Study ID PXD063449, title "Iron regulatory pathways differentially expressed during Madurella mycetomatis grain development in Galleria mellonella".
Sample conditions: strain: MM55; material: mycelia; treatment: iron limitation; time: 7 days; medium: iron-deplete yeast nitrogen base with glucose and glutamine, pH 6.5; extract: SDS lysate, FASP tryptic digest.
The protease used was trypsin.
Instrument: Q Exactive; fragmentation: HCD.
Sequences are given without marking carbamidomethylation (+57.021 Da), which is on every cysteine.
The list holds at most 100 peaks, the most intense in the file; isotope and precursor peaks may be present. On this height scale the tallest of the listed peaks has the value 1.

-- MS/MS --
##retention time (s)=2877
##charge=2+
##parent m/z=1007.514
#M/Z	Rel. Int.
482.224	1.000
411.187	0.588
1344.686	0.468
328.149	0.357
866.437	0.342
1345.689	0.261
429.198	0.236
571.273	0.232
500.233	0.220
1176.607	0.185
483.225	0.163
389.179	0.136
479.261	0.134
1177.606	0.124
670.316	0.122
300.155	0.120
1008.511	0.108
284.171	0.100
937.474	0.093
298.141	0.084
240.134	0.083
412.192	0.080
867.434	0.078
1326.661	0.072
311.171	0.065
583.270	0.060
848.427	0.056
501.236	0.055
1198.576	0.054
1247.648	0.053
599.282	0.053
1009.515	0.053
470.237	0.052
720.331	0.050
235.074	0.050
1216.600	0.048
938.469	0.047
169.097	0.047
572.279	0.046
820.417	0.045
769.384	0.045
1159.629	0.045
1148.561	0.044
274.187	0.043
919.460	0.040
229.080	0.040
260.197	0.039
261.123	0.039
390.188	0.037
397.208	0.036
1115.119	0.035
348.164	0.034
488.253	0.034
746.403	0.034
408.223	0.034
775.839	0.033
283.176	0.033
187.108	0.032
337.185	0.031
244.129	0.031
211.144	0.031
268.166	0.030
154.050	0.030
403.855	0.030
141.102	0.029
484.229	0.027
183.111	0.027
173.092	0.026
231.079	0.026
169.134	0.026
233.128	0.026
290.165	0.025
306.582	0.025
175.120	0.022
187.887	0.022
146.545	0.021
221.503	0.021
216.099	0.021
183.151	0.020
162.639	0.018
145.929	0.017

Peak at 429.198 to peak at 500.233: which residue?
The two peaks differ by 71.035; this matches alanine (A), residue mass 71.037.

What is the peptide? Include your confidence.
[Acetyl]-ADVTAAVPAPAAAPVAEGEHK
Probability correct: 99%
Other candidates: none in contention

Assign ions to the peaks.
- int. PA-CO, 141.10
- int. PA, 169.10
- int. TA, 173.09
- b2, 229.08
- int. APA, 240.13
- int. TAA, 244.13
- int. AVP, 268.17
- y2, 284.17
- a3, 300.16
- int. APAA, 311.17
- b3, 328.15
- int. PAPA, 337.19
- int. PVAE, 397.21
- int. PAPAA, 408.22
- b4-H2O, 411.19
- b4-H2O iso1, 412.19
- b4, 429.20
- y4, 470.24
- int. PAPAAA, 479.26
- b5-H2O, 482.22
- b5-H2O iso1, 483.23
- b5-H2O iso2, 484.23
- b5, 500.23
- b5 iso1, 501.24
- b6, 571.27
- b6 iso1, 572.28
- int. PVAEGE, 583.27
- y5, 599.28
- y6, 670.32
- y7, 769.38
- b9-H2O, 820.42
- y8-H2O, 848.43
- y8, 866.44
- y8 iso1, 867.43
- y9-H2O, 919.46
- y9, 937.47
- y12, 1176.61
- y12 iso1, 1177.61
- y13, 1247.65
- y14-H2O, 1326.66
- y14, 1344.69
- y14 iso1, 1345.69

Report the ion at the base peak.
The peak at m/z 482.224 is b5-H2O: the first 5 residues (ADVTA), charge 1+ after loss of water.